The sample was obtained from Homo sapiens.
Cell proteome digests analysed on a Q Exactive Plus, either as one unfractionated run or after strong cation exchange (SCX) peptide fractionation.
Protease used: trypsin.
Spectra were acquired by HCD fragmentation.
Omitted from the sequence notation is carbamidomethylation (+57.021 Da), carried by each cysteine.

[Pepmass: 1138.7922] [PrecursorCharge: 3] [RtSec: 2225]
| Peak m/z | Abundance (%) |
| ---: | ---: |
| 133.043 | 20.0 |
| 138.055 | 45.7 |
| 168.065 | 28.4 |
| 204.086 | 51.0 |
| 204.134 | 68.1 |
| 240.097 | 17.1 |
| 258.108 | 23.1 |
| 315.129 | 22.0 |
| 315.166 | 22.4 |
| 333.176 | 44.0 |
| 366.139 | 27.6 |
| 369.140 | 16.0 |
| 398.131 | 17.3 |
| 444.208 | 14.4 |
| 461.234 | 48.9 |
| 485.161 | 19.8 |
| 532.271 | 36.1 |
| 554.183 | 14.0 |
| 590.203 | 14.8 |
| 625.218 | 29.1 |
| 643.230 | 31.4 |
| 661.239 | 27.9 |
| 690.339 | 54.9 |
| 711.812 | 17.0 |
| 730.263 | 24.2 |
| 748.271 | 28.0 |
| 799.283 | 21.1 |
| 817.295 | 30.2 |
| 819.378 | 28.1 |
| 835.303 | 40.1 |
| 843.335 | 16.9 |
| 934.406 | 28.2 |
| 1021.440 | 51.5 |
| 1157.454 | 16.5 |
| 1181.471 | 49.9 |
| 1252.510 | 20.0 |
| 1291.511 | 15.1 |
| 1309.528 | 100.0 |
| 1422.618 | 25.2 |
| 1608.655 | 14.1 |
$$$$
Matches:
#1 EGGGDSSASSPTEEEQEQGEIGACSDEGTAQEGK with an M+1 precursor 80%
#2 another sequence or form 20%
Observed mass: 3413.355 Da (M+1 peak)
Ions assigned: 133.043: immonium C(cam), 204.134: y2+, 240.097: int. EQ-H2O, 258.108: int. EQ, 315.129: int. EQG, 315.166: y3-H2O+, 333.176: y3+, 398.131: b5-H2O+, 444.208: y4-NH3+, 461.234: y4+, 485.161: b6-H2O+, 532.271: y5+, 590.203: b7+, 643.230: b8-H2O+, 661.239: b8+, 690.339: y7+, 711.812: y14++, 730.263: b9-H2O+, 748.271: b9+, 817.295: b10-H2O+, 819.378: y8+, 835.303: b10+, 934.406: y9+, 1021.440: y10+, 1181.471: y11+, 1252.510: y12+, 1309.528: y13+, 1422.618: y14+